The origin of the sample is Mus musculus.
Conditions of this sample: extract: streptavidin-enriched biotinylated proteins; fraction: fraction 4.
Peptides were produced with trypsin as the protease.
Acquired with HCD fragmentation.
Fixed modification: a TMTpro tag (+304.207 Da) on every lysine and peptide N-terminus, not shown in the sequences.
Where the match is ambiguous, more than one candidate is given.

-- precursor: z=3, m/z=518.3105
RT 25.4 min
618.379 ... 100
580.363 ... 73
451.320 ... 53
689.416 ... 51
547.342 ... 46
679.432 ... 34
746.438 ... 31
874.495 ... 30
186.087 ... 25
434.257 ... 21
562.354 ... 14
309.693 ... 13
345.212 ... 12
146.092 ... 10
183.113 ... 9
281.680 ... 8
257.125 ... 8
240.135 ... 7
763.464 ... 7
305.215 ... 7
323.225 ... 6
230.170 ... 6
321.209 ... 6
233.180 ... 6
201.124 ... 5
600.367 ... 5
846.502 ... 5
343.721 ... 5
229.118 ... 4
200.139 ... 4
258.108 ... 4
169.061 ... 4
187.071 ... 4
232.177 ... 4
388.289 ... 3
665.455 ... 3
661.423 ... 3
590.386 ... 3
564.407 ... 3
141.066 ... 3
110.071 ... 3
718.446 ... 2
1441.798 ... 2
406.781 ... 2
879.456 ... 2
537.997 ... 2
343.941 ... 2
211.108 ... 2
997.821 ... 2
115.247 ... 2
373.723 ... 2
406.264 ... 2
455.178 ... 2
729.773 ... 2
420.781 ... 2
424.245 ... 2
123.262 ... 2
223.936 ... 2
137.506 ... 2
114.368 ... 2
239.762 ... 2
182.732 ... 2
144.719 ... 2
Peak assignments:
- 186.087: internal-GQ
- 201.124: internal-VE-28
- 211.108: internal-VE-18
- 229.118: internal-VE
- 257.125: internal-AGQ
- 281.680: y2-18^2+
- 305.215: tag ion
- 406.264: a1
- 424.245: y5-17^2+
- 434.257: b1
- 451.320: y1
- 547.342: b2
- 562.354: y2-18
- 580.363: y2
- 590.386: a3
- 600.367: b3-18
- 618.379: b3
- 661.423: y3-18
- 679.432: y3
- 689.416: b4
- 718.446: a5
- 746.438: b5
- 846.502: y5-18
- 874.495: b6
Top candidate: ELAAGQVEK
Assignment confidence: very high, 99%
Runners-up: nothing close
Modifications: only the fixed ones | Formula: C56[13C]14H119N13[15N]4O21 | Bonds covered: 8 of 8 | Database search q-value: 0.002 | Organism: Mus musculus | Residues whose order the peaks leave open: none